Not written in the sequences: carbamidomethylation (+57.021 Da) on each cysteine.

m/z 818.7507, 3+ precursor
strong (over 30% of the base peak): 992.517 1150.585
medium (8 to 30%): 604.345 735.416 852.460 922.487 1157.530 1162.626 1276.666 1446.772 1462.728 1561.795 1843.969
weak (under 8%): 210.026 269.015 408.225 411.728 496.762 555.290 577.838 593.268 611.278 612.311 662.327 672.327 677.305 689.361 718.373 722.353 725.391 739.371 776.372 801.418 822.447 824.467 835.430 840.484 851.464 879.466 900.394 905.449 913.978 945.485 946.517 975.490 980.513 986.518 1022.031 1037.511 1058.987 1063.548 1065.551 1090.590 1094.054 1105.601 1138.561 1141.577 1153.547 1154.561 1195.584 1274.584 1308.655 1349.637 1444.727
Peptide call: GPP(ox)GSAGAPGKDGLNGLP(ox)GPIGP(ox)P(ox)GPR, probability 35%; alternatively GPP(ox)GSAGAPGKDGLNGLP(ox)GPIGPP(ox)GP(ox)R, probability 35%
Same sequence; the site is what is uncertain.
Observed mass: 2453.230 Da
Peak identities for the first candidate:
y5 555.290
y6 612.311
y7 725.391
y8 822.447
y8++ 411.728
y9 879.466
y10 992.517
y10++ 496.762
y11 1105.601
y12 1162.626
y13 1276.666
y15 1446.772
y16 1561.795
y19 1843.969
y19++ 922.487
y21++ 986.518
y22++ 1022.031
y23++ 1065.551
y24++ 1094.054
y25++ 1150.585
b8 611.278
b16 1349.637
b17 1462.728
y10-NH3 975.490
y19-NH3++ 913.978
y25-H2O++ 1141.577
b8-H2O 593.268
b17-H2O 1444.727

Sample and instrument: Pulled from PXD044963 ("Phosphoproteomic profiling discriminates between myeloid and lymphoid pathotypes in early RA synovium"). This sample is of Homo sapiens origin. Sample details: material: synovial tissue biopsy; clinical group: rheumatoid arthritis, myeloid pathotype; treatment: none (treatment-naive); extract: total proteome. Digestion: trypsin. These spectra were measured on Q Exactive.